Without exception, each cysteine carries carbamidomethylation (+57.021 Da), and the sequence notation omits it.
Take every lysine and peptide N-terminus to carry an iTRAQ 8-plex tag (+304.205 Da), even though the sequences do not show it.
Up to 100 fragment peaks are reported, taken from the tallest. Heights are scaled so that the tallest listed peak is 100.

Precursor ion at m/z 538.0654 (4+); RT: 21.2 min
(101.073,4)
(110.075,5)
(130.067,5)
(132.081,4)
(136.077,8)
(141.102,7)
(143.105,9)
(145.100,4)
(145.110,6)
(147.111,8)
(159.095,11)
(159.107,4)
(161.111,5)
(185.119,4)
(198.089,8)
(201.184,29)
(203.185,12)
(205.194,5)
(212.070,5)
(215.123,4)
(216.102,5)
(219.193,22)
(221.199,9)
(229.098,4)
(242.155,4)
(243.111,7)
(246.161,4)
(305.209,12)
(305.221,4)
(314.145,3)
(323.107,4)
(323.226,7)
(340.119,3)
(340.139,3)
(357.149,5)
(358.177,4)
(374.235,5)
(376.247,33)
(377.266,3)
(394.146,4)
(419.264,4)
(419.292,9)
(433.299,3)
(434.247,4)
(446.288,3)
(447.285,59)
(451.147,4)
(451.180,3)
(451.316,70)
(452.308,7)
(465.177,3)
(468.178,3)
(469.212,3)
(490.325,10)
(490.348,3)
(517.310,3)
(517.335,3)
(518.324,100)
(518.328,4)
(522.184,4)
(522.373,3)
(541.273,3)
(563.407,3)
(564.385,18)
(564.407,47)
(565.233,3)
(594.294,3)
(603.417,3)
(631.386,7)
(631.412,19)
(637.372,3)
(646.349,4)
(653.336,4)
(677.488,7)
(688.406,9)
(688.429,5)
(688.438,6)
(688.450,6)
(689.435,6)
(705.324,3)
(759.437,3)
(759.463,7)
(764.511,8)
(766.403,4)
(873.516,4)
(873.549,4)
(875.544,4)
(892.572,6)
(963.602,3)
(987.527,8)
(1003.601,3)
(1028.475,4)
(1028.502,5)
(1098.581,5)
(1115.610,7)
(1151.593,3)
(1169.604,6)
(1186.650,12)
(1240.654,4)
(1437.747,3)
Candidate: AAAIGANNQAAQSILK - 99%
Modified residues: only the fixed ones
Chemical formula: C79[13C]14H161N27[15N]2O28
Calculated mass: 2148.2476 Da
Share of listed intensity explained: 52%
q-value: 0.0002
Protein's organism: Arachis hypogaea
Observed mass: 2148.232 Da
Order not fixed by the main ion series: N8-Q9
Peak assignments: 243.11: int. NQ, 314.15: int. NQA, 357.15: int. NNQ, 376.25: b1, 419.29: a2, 447.29: b2, 451.32: y1, 490.33: a3, 518.32: b3, 564.41: y2, 603.42: a4, 631.41: b4, 677.49: y3, 688.43: b5, 759.46: b6, 764.51: y4, 873.52: b7, 875.54: y5-NH3, 892.57: y5, 963.60: y6, 1098.58: b9-NH3, 1115.61: b9, 1169.60: b10-NH3, 1186.65: b10, 1240.65: b11-NH3

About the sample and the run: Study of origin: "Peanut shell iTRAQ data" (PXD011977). The analysed material came from Arachis hypogaea. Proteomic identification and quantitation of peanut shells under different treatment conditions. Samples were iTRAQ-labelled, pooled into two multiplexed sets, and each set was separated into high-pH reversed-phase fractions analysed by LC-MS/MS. Conditions of this sample: run type: fraction series; material: shell; extract: high-pH reversed-phase peptide fraction; itraq channels: mixed treatment conditions. Digestion protease: trypsin. Analysis was carried out on TripleTOF 5600.